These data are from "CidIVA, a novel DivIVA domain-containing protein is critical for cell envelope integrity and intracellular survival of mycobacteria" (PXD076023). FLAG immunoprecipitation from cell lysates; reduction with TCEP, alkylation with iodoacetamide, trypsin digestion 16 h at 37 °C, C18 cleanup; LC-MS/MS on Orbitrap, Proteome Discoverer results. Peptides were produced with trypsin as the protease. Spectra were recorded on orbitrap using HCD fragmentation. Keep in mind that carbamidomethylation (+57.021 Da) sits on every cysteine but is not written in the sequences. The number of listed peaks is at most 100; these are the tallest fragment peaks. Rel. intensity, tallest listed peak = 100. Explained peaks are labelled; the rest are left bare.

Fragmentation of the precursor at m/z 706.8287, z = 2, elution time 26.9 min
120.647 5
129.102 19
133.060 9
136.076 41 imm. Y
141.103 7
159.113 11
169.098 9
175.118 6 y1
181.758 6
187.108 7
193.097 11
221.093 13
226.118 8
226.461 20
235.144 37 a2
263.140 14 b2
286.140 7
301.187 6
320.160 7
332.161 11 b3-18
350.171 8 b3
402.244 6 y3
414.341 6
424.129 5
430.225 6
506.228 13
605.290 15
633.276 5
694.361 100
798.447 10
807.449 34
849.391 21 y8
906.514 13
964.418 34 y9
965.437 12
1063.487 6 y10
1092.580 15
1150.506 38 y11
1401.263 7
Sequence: YVSVDGGMSDNIR
Conf.: near certain, 99%
Calculated monoisotopic mass: 1411.6402 Da
Precursor error: +1.9 ppm
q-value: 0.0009
Order not shown by the fragments: Y1-V2, G6-D10, N11-I12
Probable second peptide in the scan: GYVDAVIPPSHTR [z=2] - b2 221.09, b3 320.16, b5 506.23, b6 605.29, y6 694.36, y7 807.45, y8 906.51, y10 1092.58